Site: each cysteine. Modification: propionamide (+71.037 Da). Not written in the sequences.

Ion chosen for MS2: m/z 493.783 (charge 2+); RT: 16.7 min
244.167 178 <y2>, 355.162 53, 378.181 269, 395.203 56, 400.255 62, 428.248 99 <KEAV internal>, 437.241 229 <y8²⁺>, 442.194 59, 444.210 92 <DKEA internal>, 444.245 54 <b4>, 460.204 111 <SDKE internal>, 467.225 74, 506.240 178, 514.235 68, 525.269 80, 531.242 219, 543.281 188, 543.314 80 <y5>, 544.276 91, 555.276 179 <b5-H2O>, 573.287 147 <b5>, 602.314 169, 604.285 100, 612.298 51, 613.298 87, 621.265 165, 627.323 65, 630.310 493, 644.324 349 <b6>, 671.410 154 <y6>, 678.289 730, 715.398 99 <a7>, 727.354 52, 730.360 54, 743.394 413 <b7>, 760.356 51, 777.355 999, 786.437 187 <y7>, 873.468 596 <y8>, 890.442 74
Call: ISDKEAVPK
Reliability: almost certain, 99%
PTMs: none; Elemental formula: C43H75N11O15; Calculated monoisotopic mass: 985.5444 Da; Cleavages seen: 7 of 8; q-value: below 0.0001; Protein match: Microtubule-associated protein 2 (MAP2, P11137); Taxon: Homo sapiens; Termini: one end was not made by the enzyme

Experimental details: Organism of origin: Homo sapiens. Experimental condition: material: cerebral cortex; clinical group: chronic traumatic encephalopathy; extract: sarkosyl-insoluble fraction. Digestion enzyme: trypsin. Spectrometer: timsTOF Pro.